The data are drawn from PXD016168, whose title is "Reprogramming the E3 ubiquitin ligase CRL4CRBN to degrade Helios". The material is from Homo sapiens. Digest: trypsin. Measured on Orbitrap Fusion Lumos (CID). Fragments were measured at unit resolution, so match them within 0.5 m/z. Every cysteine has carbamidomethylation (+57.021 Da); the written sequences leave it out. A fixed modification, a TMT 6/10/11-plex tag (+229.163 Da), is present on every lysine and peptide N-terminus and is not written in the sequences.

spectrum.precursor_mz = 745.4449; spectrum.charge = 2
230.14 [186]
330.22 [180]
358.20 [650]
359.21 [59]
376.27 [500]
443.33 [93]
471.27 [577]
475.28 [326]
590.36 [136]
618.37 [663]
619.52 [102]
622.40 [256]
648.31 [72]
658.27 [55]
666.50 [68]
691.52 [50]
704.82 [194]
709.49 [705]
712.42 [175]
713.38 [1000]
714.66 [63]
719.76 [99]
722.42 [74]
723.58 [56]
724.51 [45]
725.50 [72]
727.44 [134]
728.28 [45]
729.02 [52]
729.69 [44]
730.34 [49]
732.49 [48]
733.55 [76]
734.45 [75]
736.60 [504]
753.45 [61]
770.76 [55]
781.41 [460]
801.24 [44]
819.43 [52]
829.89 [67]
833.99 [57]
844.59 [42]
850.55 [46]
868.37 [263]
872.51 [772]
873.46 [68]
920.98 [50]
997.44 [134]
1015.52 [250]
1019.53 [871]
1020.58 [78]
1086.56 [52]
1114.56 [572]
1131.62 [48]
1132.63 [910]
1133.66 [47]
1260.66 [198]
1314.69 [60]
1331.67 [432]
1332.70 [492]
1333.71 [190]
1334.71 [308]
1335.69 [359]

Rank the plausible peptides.
QLFYSFVK - firm, 99%

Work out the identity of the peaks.
330.22 [a1], 358.20 [b1], 376.27 [y1], 443.33 [a2], 471.27 [b2], 475.28 [y2], 590.36 [a3], 618.37 [b3], 619.52 [b3 isotope], 622.40 [y3], 691.52 [y4-H2O], 709.49 [y4], 736.60 [precursor-H2O^2], 753.45 [a4], 781.41 [b4], 850.55 [b5-H2O], 868.37 [b5], 872.51 [y5], 873.46 [y5 isotope], 997.44 [b6-H2O], 1015.52 [b6], 1019.53 [y6], 1020.58 [y6 isotope], 1086.56 [a7], 1114.56 [b7], 1132.63 [y7], 1133.66 [y7 isotope]

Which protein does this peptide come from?
N-acetylneuraminate (7)9-O-acetyltransferase (CASD1, Q96PB1), residues 98 to 105.

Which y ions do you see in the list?
y1, y2, y3, y4, y5, y6 and y7.